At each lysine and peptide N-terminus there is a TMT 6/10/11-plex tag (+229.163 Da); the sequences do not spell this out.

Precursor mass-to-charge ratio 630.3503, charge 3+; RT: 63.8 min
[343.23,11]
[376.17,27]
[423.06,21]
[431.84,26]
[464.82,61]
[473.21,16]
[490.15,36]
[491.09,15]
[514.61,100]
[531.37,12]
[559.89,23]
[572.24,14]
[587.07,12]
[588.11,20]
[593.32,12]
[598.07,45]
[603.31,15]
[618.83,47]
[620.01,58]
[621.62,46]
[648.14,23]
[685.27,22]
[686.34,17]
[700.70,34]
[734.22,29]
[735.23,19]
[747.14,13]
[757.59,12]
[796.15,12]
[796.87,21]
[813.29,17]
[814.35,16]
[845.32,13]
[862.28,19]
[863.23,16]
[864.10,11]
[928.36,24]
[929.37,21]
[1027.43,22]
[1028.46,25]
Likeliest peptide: TQLLQDVQDENK
P(correct): 0.99
Matched intensity: 42%
Bonds covered: 8 of 11
Organism: Homo sapiens
Precursor neutral mass: 1888.029 Da
Fragment assignments: {"376.17": "y1", "490.15": "y2", "734.22": "y4", "862.28": "y5", "572.24": "b3", "685.27": "b4", "813.29": "b5", "928.36": "b6", "464.82": "b6²⁺", "1027.43": "b7", "514.61": "b7²⁺", "700.70": "b10²⁺", "491.09": "y2 iso1"}

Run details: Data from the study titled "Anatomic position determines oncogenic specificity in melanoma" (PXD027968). Sampled organism(s): Homo sapiens. Recorded for this sample: strain: WM3918; material: melanoma cells; genotype: CRKL overexpression; extract: anti-V5 immunoprecipitation; multiplexed groups: V5-tagged CRKL bait (6 replicates) and untagged CRKL control (5 replicates). Proteolytic enzyme: trypsin. MS2 spectra: CID, acquired on Orbitrap Fusion Lumos. Low-resolution MS/MS; allow 0.5 m/z on fragment masses.